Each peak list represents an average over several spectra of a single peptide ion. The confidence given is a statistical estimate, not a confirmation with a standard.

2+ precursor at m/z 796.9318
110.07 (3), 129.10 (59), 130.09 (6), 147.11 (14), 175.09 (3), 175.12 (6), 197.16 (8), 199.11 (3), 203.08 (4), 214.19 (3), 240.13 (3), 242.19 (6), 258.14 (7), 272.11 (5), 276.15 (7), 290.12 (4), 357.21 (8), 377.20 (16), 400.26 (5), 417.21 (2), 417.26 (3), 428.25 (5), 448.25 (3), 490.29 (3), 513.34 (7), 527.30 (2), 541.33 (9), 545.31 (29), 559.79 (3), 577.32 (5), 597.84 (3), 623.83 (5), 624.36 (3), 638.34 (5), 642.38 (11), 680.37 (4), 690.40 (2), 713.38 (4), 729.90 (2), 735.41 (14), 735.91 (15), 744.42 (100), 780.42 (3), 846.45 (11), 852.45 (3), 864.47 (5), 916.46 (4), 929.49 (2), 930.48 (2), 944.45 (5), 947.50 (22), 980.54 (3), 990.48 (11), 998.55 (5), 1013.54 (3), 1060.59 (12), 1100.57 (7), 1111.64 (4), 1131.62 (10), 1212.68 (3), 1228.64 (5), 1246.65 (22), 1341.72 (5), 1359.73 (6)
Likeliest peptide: KIDAIM(+57.02)SSLSITEK
Confidence in the match: 0.99
Chemical formula: C68H121N17O24S
Monoisotopic mass: 1591.8491 Da
Matched intensity: 32%
Backbone bonds with an ion: 11 of 13
Protein's organism: Escherichia coli
Fragment assignments: y1 +K = 147.11 | y2 +E = 276.15 | y3 +T = 377.20 | y4 +I = 490.29 | y5 +S = 577.32 | y6 +L = 690.40 | y8 +SS = 864.47 | b2 +KI = 242.19 | b3 +D = 357.21 | b4 +A = 428.25 | b5 +I = 541.33 | y1-H2O = 129.10 | y1-NH3 = 130.09 | y2-H2O = 258.14 | y8-H2O = 846.45 | a2 = 214.19 | a4 = 400.26 | a5 = 513.34

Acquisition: Organism of origin: Escherichia coli. The fragments were produced by HCD.